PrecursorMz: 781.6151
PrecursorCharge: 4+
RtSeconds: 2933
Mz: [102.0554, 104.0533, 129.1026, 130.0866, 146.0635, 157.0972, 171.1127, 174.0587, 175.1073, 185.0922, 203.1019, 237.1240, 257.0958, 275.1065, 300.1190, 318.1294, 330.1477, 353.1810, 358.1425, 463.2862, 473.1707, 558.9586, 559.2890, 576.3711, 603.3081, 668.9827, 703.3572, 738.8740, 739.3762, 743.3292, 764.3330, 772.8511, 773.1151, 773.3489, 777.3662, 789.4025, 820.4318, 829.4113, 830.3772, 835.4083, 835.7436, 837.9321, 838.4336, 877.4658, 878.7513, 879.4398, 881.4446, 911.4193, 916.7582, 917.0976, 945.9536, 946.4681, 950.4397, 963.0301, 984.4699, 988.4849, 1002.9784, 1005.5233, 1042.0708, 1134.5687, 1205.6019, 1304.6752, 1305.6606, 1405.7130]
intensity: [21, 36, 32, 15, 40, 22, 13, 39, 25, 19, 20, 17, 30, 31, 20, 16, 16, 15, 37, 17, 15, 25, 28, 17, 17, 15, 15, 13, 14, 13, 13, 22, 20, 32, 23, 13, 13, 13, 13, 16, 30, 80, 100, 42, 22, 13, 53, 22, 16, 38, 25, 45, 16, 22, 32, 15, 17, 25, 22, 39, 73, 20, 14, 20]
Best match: (ac)-MTTDEGAKNNEESPTATVAEQGEDITSKK
ID confidence: 0.99
Other candidates: none close
Matched intensity: 76%
Bond coverage: 18 of 28
Taxon: Homo sapiens
Neutral mass: 3122.431 Da
Fragment assignments:
  102.06 imm E
  104.05 imm M
  129.10 y1-H2O
  130.09 y1-NH3
  146.06 a1
  157.10 internal SP-CO
  171.11 internal VA
  174.06 b1
  175.11 internal TT-CO
  185.09 internal SP
  203.10 internal TT
  257.10 b2-H2O
  275.11 b2
  300.12 internal TTD-H2O
  318.13 internal TTD
  358.14 b3-H2O
  463.29 y4
  473.17 b4-H2O
  558.96 y16^3+
  559.29 y16^3+ isotope
  576.37 y5
  603.31 y11^2+
  703.36 y13^2+
  738.87 y14^2+
  739.38 y14^2+ isotope
  777.37 precursor-NH3^4+
  789.40 y15^2+
  820.43 y7
  829.41 y16-NH3^2+
  835.41 y24^3+
  835.74 y24^3+ isotope
  837.93 y16^2+
  838.43 y16^2+ isotope
  877.47 y8
  881.44 y17^2+
  916.76 y26^3+
  917.10 y26^3+ isotope
  945.95 y18^2+
  950.44 y27^3+
  988.48 y9-NH3
  1005.52 y9
  1134.57 y10
  1205.60 y11
  1304.68 y12
  1405.71 y13

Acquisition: Species of origin: Homo sapiens. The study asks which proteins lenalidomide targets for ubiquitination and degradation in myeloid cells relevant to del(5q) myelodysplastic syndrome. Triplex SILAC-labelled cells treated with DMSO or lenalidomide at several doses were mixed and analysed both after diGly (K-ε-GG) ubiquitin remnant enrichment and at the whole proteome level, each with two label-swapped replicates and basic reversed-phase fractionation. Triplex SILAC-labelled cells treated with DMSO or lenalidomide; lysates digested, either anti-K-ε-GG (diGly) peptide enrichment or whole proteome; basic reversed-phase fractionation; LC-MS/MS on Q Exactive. The sample: extract: whole proteome; method: triplex SILAC (light/medium/heavy), basic reversed-phase fractionation, Q Exactive; silac mix: light DMSO, medium lenalidomide 1 uM, heavy lenalidomide 10 uM; fraction: 08. Enzyme used for proteolysis: trypsin. MS/MS fragmentation: HCD.